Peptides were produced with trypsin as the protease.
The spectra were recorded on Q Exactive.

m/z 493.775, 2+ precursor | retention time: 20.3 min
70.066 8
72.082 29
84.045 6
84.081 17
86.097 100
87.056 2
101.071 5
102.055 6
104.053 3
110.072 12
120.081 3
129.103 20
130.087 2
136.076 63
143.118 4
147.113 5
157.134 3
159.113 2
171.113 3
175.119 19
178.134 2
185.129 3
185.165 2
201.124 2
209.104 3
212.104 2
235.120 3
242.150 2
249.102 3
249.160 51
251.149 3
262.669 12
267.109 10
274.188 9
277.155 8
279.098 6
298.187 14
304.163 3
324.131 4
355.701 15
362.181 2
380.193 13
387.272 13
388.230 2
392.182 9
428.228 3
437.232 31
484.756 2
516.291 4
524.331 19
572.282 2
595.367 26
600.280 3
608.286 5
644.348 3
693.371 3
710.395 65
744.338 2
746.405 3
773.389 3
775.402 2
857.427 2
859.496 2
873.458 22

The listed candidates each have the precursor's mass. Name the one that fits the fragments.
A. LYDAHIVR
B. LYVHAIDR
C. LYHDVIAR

Selected: A, LYDAHIVR.

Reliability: firm, 99%
Interpreted peaks: 175.119 = y1; 274.188 = y2; 387.272 = y3; 524.331 = y4; 262.669 = y4++; 595.367 = y5; 298.187 = y5++; 710.395 = y6; 355.701 = y6++; 873.458 = y7; 437.232 = y7++; 277.155 = b2; 392.182 = b3; 600.280 = b5; 693.371 = y6-NH3; 428.228 = y7-H2O++; 249.160 = a2; 572.282 = a5; 209.104 = AH internal; 251.149 = HI internal; 279.098 = YD internal; 324.131 = DAH internal; 72.082 = Imm-V; 86.097 = Imm-L/I; 110.072 = Imm-H; 136.076 = Imm-Y